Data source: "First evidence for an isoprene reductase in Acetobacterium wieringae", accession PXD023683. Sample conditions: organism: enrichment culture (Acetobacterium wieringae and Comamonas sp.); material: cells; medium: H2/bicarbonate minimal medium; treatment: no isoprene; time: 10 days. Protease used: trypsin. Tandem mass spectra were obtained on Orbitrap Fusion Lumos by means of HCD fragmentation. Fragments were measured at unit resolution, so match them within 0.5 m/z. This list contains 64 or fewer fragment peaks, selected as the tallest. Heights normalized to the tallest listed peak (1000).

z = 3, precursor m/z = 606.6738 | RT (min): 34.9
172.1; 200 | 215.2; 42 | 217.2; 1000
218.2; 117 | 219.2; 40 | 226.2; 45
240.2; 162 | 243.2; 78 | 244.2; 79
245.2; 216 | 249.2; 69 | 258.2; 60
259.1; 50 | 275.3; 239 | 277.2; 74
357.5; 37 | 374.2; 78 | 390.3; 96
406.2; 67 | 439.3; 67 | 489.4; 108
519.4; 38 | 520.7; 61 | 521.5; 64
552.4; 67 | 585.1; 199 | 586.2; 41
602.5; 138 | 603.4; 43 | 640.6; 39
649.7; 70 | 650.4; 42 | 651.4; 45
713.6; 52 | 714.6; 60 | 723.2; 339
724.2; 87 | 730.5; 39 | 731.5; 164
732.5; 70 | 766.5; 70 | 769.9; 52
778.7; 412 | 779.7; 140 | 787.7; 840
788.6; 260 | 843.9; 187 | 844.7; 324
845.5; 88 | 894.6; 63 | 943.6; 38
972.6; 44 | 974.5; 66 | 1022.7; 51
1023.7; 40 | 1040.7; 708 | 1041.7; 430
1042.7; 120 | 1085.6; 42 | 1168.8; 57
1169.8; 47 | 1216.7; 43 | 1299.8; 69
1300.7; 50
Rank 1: MIEFEKPVIEIVDKK
Estimated probability: 99%
Elemental formula: C84H140N18O24S; Error: -0.7 ppm; Intensity explained: 64%; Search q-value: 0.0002; Precursor neutral mass: 1817.000 Da
Fragment annotation: 217.2 a2; 245.2 b2; 275.3 y2; 374.2 b3; 390.3 y3; 489.4 y4; 585.1 y10(2+); 602.5 y5; 603.4 y5+i; 649.7 y11(2+); 650.4 b5; 713.6 y6-18; 723.2 y12(2+); 731.5 y6; 732.5 y6+i; 778.7 y13-18(2+); 787.7 y13(2+); 843.9 y14(2+); 943.6 y8; 974.5 b8; 1040.7 y9; 1041.7 y9+i; 1168.8 y10; 1169.8 y10+i; 1216.7 b10